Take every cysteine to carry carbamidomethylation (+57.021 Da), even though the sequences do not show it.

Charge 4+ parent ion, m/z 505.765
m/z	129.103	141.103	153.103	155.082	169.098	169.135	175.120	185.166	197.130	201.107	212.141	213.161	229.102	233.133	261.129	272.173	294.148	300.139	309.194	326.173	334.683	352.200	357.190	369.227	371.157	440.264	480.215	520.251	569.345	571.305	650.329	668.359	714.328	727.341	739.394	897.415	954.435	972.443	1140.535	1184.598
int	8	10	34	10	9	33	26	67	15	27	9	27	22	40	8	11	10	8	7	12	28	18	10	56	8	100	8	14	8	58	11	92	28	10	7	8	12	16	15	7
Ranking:
1. IVAERPGTN[Deamidated]STGPAPMAPPR [99%]
Modifications: deamidation on N9
Theoretical neutral mass: 2019.0208 Da
Backbone bonds with an ion: 10 of 19
Source protein: Transcription intermediary factor 1-beta (TRIM28, Q13263)
Location: 408-427
Residues the ladder does not order: I1-V2, A3-R5, P6-G12
Annotated peaks: 440.264 y4, 668.359 y6, 185.166 a2, 571.305 y5, 369.227 y3, 334.683 y6^2, 201.107 PM-28 internal, 213.161 b2, 175.120 y1, 229.102 PM internal, 352.200 y3-17, 326.173 y6-17^2, 272.173 y2, 141.103 PA-28 internal, 155.082 PG internal, 357.190 AER internal, 169.098 PA internal, 300.139 APM internal, 569.345 b5, 371.157 PGTN[Deamidated] internal, 1184.598 b12, 739.394 y7

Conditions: Sample from Homo sapiens. Cleavage enzyme: trypsin. Fragmentation used: HCD.